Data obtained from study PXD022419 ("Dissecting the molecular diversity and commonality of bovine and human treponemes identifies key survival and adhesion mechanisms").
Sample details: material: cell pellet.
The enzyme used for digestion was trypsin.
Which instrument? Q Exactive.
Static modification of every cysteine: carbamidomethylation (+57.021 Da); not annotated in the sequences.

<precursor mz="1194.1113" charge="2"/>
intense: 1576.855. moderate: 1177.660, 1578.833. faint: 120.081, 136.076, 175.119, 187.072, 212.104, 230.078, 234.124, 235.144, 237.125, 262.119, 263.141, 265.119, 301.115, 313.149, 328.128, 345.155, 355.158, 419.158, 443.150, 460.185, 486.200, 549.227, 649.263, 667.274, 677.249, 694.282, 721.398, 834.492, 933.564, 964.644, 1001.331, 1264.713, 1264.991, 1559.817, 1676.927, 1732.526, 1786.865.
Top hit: ADNFTYVPNTSPFVIGVYNLR
Match confidence: 0.99
Modified residues: none; Molecular formula: C111H163N27O32; Error: +5.2 ppm; Cleavages seen: 10 of 20; Residues whose order the peaks leave open: A1-D2, F4-T5, Y6-V7, P8-T10, P12-F13, G16-L20
Peak annotations: 175.119: y1, 721.398: y6, 834.492: y7, 933.564: y8, 1177.660: y10, 1264.713: y11, 1576.855: y14, 187.072: b2, 301.115: b3, 549.227: b5, 1559.817: y14-NH3, 694.282: b6-H2O, 212.104: int PN, 230.078: int DN, 234.124: int NF-CO, 235.144: int YV-CO, 237.125: int TY-CO, 262.119: int NF, 263.141: int YV, 265.119: int TY, 313.149: int PNT, 120.081: imm F, 136.076: imm Y